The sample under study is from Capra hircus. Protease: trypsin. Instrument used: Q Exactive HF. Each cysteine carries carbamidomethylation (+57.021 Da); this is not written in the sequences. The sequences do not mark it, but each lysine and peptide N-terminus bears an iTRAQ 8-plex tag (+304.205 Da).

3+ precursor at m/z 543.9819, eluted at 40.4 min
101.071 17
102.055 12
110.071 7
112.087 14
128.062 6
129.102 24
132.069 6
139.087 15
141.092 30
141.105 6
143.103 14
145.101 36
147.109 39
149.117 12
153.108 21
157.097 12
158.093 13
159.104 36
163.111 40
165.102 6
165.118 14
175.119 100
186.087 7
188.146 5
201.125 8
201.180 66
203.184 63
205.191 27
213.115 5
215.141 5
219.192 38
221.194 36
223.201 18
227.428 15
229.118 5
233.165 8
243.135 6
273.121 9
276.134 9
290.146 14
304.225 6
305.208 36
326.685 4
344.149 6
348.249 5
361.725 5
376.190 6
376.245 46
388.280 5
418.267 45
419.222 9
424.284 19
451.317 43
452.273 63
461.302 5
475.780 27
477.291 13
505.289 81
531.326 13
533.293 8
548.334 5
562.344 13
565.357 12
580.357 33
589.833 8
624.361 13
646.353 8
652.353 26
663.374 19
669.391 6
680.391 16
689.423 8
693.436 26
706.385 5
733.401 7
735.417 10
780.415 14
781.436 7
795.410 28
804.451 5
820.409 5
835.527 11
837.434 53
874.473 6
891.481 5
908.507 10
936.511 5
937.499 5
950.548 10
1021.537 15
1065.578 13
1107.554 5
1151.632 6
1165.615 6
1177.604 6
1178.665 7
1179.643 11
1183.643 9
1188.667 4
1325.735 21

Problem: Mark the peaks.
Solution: y1+ (175.12); y2+ (290.15); y3++ (361.73); y4+ (835.53); y4++ (418.27); y5+ (950.55); y5++ (475.78); y6+ (1065.58); y6++ (533.29); y7+ (1178.67); y7++ (589.83); b1+ (452.27); b2+ (565.36); b3+ (680.39); b4+ (795.41); b5+ (908.51); y1-NH3+ (158.09); y2-NH3+ (273.12); b5-NH3+ (891.48); a1+ (424.28); imm. R-NH3 (112.09)

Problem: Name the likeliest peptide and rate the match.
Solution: FIDN(deam)LKDR (0.99)

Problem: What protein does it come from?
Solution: Collagen type VI alpha 2 chain (COL6A2, A0A8C2P5N3), residues 69 to 76 (not unique: other genes encoding it, 2).

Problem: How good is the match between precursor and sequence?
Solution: Compared with the calculated m/z (543.9855), the error amounts to -6.7 ppm.

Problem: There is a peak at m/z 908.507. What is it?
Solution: The m/z 908.507 peak is b5+, meaning the first 5 residues (FIDNL), charge 1+.